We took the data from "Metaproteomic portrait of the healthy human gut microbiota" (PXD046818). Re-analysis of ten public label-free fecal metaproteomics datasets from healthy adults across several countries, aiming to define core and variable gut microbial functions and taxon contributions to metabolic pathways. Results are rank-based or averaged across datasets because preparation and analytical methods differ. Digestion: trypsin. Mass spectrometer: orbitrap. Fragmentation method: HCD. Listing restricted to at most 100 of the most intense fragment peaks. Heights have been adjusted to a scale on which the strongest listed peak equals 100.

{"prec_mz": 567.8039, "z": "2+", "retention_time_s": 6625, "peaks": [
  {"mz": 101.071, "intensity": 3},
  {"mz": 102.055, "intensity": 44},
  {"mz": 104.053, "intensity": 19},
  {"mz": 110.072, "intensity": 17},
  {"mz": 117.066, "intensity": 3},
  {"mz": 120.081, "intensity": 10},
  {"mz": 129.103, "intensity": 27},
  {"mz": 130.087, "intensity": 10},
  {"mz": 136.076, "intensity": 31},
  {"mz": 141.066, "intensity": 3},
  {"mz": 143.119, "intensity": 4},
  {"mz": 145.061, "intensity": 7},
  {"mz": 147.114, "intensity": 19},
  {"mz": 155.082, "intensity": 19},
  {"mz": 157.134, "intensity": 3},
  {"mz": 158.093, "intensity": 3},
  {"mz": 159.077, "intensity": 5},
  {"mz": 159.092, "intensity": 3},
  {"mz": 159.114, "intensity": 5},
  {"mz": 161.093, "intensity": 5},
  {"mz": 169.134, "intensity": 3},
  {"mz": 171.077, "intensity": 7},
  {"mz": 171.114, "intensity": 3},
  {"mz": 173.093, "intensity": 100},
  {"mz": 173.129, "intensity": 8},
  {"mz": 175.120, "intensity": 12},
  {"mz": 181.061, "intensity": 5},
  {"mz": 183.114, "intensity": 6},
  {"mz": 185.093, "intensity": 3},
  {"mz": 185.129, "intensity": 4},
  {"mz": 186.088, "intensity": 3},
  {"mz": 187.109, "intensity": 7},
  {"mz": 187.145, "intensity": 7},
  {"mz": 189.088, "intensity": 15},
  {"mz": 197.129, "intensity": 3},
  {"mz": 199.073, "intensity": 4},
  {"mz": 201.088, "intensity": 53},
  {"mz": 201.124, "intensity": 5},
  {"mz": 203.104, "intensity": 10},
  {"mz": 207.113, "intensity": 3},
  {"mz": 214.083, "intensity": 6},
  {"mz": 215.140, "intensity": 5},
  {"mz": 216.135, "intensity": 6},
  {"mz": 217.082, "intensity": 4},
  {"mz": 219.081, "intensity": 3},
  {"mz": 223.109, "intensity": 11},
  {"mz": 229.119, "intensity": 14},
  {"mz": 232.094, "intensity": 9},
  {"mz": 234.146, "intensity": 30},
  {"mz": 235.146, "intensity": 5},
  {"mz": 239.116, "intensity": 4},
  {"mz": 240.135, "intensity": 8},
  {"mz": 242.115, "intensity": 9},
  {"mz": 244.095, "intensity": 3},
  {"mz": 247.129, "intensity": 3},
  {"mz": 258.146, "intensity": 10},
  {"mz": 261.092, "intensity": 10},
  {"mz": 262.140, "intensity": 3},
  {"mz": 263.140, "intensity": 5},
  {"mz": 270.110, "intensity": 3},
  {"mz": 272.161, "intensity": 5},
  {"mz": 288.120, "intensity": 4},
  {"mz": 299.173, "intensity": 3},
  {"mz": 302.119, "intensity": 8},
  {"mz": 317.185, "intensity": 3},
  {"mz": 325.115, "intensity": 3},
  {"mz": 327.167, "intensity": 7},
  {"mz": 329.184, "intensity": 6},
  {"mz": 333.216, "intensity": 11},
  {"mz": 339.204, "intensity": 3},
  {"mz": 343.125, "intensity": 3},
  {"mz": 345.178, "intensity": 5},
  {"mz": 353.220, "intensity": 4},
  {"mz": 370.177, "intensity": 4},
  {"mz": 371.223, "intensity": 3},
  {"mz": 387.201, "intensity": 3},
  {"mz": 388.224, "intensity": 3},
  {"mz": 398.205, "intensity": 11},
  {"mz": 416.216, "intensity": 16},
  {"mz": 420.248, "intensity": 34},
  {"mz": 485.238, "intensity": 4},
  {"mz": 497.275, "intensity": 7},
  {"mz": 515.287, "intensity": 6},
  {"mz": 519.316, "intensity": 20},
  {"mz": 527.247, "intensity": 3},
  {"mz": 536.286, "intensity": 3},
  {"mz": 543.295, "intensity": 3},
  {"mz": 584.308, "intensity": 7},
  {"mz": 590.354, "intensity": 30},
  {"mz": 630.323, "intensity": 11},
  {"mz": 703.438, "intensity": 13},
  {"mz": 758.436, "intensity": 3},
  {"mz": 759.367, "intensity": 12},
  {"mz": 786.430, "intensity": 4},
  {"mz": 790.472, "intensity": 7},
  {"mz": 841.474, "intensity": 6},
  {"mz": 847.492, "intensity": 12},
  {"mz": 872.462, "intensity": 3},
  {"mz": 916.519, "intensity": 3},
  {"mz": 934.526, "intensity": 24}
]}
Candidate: AESGSLAVSVSK (very strong)
Modified residues: none | Chemical formula: C47H83N13O19 | Monoisotopic mass: 1133.5928 Da | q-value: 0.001 | Neutral mass: 1133.593 Da | Stretches of unproven order: A1-E2
Labelled peaks:
| m/z | ion |
|---|---|
| 147.114 | y1 |
| 234.146 | y2 |
| 333.216 | y3 |
| 420.248 | y4 |
| 519.316 | y5 |
| 590.354 | y6 |
| 703.438 | y7 |
| 790.472 | y8 |
| 847.492 | y9 |
| 934.526 | y10 |
| 201.088 | b2 |
| 288.120 | b3 |
| 129.103 | y1-H2O |
| 130.087 | y1-NH3 |
| 216.135 | y2-H2O |
| 916.519 | y10-H2O |
| 270.110 | b3-H2O |
| 527.247 | b6-H2O |
| 173.093 | a2 |
| 214.083 | int SGS-H2O |
| 232.094 | int SGS |
| 240.135 | int GSL-H2O |
| 258.146 | int GSL |
| 272.161 | int SLA |
| 329.184 | int GSLA |
| 345.178 | int SGSL |
| 102.055 | imm E |